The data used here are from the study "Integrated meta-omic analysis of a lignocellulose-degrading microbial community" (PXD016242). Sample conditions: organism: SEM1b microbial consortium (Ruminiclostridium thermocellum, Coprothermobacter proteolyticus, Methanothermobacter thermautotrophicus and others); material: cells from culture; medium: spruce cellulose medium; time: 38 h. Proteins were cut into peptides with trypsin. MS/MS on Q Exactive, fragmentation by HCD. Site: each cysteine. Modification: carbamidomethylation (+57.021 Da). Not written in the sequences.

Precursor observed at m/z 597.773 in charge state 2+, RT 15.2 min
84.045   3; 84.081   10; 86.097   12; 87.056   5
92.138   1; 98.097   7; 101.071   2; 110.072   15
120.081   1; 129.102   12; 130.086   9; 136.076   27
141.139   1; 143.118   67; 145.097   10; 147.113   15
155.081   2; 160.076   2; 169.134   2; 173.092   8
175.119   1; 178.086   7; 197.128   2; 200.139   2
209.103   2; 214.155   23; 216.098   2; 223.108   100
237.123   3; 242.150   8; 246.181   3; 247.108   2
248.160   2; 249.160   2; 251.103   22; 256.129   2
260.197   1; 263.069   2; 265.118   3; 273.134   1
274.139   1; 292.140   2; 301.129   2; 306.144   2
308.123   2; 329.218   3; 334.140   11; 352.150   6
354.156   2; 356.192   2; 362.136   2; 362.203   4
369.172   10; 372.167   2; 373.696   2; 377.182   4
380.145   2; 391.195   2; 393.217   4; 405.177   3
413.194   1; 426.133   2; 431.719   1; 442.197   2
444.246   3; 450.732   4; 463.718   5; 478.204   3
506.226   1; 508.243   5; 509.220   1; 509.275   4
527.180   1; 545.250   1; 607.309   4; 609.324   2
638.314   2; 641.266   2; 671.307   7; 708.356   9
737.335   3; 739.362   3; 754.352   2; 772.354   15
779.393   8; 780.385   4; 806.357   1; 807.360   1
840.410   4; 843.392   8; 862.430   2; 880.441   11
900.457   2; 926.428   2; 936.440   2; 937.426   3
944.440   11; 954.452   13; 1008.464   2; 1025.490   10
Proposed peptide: SYTATYDM(ox)VK (prob. 0.99)
Mods: oxidation on M8
Calculated monoisotopic mass: 1193.5274 Da
Bonds covered: 8 of 9
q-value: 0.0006
Source protein: UDP-N-acetylglucosamine 1-carboxyvinyltransferase (murA, A3DHV1)
Organism: Acetivibrio thermocellus
Neutral mass: 1193.531 Da
Identified fragments: [(84.081, "imm K-NH3"), (129.102, "y1-H2O"), (130.086, "y1-NH3"), (136.076, "imm Y"), (145.097, "internal TA-CO"), (147.113, "y1"), (155.081, "internal TA-H2O"), (173.092, "internal TA"), (223.108, "a2"), (237.123, "internal YT-CO"), (246.181, "y2"), (247.108, "internal YT-H2O"), (251.103, "b2"), (256.129, "internal TAT-H2O"), (263.069, "internal DM(ox)"), (265.118, "internal YT"), (274.139, "internal TAT"), (329.218, "y3-CH4SO"), (334.140, "b3-H2O"), (352.150, "b3"), (362.136, "internal DM(ox)V"), (380.145, "internal TYD"), (393.217, "y3"), (405.177, "b4-H2O"), (413.194, "y7-H2O 2+"), (426.133, "internal YDM(ox)"), (444.246, "y4-CH4SO"), (463.718, "y8-H2O 2+"), (506.226, "b5-H2O"), (508.243, "y4"), (527.180, "internal TYDM(ox)"), (545.250, "y9-H2O 2+"), (607.309, "y5-CH4SO"), (671.307, "y5"), (708.356, "y6-CH4SO"), (772.354, "y6"), (779.393, "y7-CH4SO"), (843.392, "y7"), (880.441, "y8-CH4SO"), (926.428, "y8-H2O"), (944.440, "y8")]